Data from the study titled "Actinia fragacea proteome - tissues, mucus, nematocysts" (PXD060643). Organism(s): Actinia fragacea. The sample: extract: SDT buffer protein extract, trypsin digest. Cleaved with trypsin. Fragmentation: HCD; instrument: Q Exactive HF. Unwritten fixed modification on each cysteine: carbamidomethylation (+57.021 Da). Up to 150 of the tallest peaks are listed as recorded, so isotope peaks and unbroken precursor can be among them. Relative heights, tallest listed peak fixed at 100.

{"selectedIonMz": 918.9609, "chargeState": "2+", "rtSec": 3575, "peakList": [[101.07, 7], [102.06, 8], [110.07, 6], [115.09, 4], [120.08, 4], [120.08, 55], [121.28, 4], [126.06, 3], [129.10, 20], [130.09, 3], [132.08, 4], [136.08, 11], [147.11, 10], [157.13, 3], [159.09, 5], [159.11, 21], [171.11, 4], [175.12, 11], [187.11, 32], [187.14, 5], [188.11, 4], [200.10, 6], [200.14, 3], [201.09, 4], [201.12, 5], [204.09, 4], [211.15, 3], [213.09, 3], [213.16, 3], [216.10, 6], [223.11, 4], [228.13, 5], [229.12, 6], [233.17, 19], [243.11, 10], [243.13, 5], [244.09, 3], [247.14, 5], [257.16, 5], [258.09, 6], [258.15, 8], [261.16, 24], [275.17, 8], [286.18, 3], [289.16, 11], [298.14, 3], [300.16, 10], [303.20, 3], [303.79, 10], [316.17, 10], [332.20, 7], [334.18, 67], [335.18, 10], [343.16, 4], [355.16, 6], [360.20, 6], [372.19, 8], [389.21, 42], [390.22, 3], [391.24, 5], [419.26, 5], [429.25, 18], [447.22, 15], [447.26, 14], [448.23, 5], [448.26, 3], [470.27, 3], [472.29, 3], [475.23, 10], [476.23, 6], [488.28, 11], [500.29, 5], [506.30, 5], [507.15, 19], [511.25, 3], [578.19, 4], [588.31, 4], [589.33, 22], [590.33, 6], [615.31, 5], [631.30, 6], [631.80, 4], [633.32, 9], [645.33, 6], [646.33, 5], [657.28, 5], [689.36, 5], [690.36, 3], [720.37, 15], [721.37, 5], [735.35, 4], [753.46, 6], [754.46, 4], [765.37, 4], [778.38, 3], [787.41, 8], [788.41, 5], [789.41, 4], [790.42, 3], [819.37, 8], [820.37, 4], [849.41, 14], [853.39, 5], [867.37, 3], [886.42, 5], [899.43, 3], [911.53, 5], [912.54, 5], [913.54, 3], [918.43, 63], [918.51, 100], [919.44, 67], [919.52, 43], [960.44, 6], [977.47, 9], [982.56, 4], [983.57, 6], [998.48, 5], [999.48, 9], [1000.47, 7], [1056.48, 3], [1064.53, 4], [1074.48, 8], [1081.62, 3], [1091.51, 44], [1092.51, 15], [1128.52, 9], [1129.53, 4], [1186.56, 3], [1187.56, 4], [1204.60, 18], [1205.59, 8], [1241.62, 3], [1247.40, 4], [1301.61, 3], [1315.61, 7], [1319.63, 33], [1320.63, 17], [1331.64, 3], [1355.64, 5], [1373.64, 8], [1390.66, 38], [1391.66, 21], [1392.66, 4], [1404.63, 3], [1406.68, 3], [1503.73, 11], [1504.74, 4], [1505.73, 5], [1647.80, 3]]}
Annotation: 334.18 b3, 120.08 immonium F, 1091.51 y9, 389.21 y3, 1390.66 y12, 1319.63 y11, 187.11 b2, 261.16 internal FL, 589.33 y5, 159.11 a2, 1391.66 y12 isotope, 129.10 y1-18, 233.17 internal FL-28, 429.25 b4-18, 1204.60 y10, 1320.63 y11 isotope, 447.22 internal FLAD, 1092.51 y9 isotope, 720.37 y6, 447.26 b4, 849.41 y7, 488.28 y4, 335.18 b3 isotope, 300.16 internal LAD, 243.11 internal NQ, 147.11 y1, 316.17 b3-18, 633.32 b6, 977.47 y8, 1373.64 y12-17, 258.15 y2-17, 372.19 y3-17, 1074.48 y9-17, 102.06 immonium E, 275.17 y2, 332.20 internal FLA, 101.07 immonium Q, 590.33 y5 isotope, 229.12 internal DI, 960.44 y8-17, 228.13 internal IN, 419.26 a4, 721.37 y6 isotope, 257.16 y2-18, 201.12 internal TV, 247.14 internal VF, 448.23 internal FLAD isotope, 615.31 b6-18, 500.29 b5-18, 188.11 b2 isotope, 343.16 internal DIN, 1392.66 y12 2nd isotope, 470.27 y4-18, 200.14 internal IN-28, 390.22 y3 isotope, 1301.61 y11-18, 1331.64 b12-18, 130.09 y1-17, 448.26 b4 isotope
Peptide call: SVFLADINQEMTVNQK
Confidence: 99%
Modified residues: none
Calculated mass: 1835.9087 Da
Cleavages seen: 14 of 15
Neutral mass: 1835.907 Da
Stretches of unproven order: S1-V2